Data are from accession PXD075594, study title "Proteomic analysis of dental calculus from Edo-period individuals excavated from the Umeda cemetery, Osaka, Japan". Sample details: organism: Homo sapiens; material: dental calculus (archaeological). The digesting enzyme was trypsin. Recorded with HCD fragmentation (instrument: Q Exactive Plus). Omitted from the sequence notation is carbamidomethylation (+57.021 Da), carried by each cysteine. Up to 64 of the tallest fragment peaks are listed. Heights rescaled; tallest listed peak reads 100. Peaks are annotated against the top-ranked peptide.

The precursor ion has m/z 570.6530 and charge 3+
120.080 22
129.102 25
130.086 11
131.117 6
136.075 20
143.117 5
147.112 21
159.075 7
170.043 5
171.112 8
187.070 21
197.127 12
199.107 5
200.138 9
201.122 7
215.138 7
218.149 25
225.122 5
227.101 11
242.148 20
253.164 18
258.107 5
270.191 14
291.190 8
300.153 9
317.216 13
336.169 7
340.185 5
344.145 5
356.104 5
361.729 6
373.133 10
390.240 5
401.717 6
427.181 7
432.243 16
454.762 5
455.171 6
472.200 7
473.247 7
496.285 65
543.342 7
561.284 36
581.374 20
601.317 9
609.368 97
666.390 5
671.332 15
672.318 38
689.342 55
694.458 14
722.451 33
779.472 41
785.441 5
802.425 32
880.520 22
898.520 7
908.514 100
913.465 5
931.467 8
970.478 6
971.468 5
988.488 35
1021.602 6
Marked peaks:
| m/z | ion |
|---|---|
| 147.112 | y1 +K |
| 218.149 | y2 +A |
| 317.216 | y3 +V |
| 432.243 | y4 +D |
| 561.284 | y5 +E |
| 689.342 | y6 +Q |
| 802.425 | y7 +I |
| 401.717 | y7 2+ |
| 931.467 | y8 +E |
| 988.488 | y9 +G |
| 270.191 | b2 +LR |
| 496.285 | b4 +PE |
| 609.368 | b5 +I |
| 722.451 | b6 +L |
| 361.729 | b6 2+ |
| 779.472 | b7 +G |
| 390.240 | b7 2+ |
| 908.514 | b8 +E |
| 454.762 | b8 2+ |
| 1021.602 | b9 +I |
| 129.102 | y1-H2O |
| 130.086 | y1-NH3 |
| 200.138 | y2-H2O |
| 201.122 | y2-NH3 |
| 671.332 | y6-H2O |
| 672.318 | y6-NH3 |
| 336.169 | y6-H2O 2+ |
| 913.465 | y8-H2O |
| 970.478 | y9-H2O |
| 971.468 | y9-NH3 |
| 253.164 | b2-NH3 |
| 581.374 | a5 |
| 694.458 | a6 |
| 880.520 | a8 |
| 143.117 | internal LG-CO |
| 159.075 | internal GE-CO |
| 171.112 | internal LG |
| 187.070 | internal GE |
| 199.107 | internal PE-CO |
| 227.101 | internal PE |
| 242.148 | internal IQ |
| 258.107 | internal QE |
| 300.153 | internal LGE |
| 340.185 | internal PEI |
| 344.145 | internal EDV |
| 373.133 | internal QED |
| 472.200 | internal QEDV |
Candidate peptides: {"LRPEILGEIQEDVAK": 0.99}
PTMs: none
Formula: C75H128N20O25
Monoisotopic mass: 1708.9359 Da
Precursor error: +0.7 ppm
Matched intensity: 87%
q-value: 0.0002
Precursor neutral mass: 1708.937 Da